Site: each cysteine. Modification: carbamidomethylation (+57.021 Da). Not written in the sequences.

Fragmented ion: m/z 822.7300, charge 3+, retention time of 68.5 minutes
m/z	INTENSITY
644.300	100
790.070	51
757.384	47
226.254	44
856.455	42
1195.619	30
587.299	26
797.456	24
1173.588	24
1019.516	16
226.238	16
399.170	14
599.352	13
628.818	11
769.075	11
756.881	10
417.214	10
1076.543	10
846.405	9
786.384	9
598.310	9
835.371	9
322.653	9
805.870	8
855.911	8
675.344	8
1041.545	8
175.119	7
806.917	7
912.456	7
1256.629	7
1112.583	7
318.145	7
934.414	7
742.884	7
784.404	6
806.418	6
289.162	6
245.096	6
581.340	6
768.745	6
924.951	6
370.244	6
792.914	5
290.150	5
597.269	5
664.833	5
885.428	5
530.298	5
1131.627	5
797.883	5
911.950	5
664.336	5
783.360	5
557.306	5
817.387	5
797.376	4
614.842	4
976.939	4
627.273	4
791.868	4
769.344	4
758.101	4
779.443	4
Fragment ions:
175.119,y1 +R
289.162,y2 +N
644.300,y5 +PEE
322.653,y5++
757.384,y6 +I
856.455,y7 +V
1019.516,y8 +Y
1076.543,y9 +G
1173.588,y10 +P
587.299,y10++
835.371,y14++
934.414,y16++ +PT
370.244,b3 +KLQ
599.352,b5 +QT
797.456,b7 +PT
1041.545,b9 +PM(ox)
1112.583,b10 +A
805.870,b14++
911.950,b16++ +VI
627.273,y5-NH3
1256.629,y11-H3PO4
628.818,y11-H3PO4++
664.336,y12-H3PO4++
786.384,y14-H3PO4++
885.428,y16-H3PO4++
581.340,b5-H2O
779.443,b7-H2O
1195.619,b11-H3PO4
598.310,b11-H3PO4++
675.344,b13-H3PO4++
756.881,b14-H3PO4++
806.418,b15-H3PO4++
846.405,b15-H2O++
790.070,precursor-H3PO4+++
245.096,PM(ox) internal
318.145,PGY internal
417.214,PGYV internal
530.298,PGYVI internal
664.833,y12-H3PO4++ iso1
806.917,b15-H3PO4++ iso1
912.456,b16++ iso1
Sequences that fit:
* KLQQTPTPM(ox)AT(ph)PGYVIPEENR | 99%
Chemical formula: C104H169N28O37PS
Monoisotopic mass: 2465.1662 Da
Share of listed intensity explained: 77%
Bonds covered: 13 of 20
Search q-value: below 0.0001
Precursor neutral mass: 2465.168 Da
Residues the ladder does not order: K1-Q3, Q4-T5, P6-T7, P8-M9, P17-E19

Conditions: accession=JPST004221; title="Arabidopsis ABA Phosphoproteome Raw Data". The sample was sourced from Arabidopsis thaliana. Sample conditions: strain: Col-0; genotype: wild type; material: shoot; treatment: abscisic acid (ABA); dose: 50 µM; time: 90 min; extract: phosphopeptide enrichment (HAMMOC). Proteins were cut into peptides with trypsin. Fragmentation was carried out by HCD, with Q Exactive as the instrument.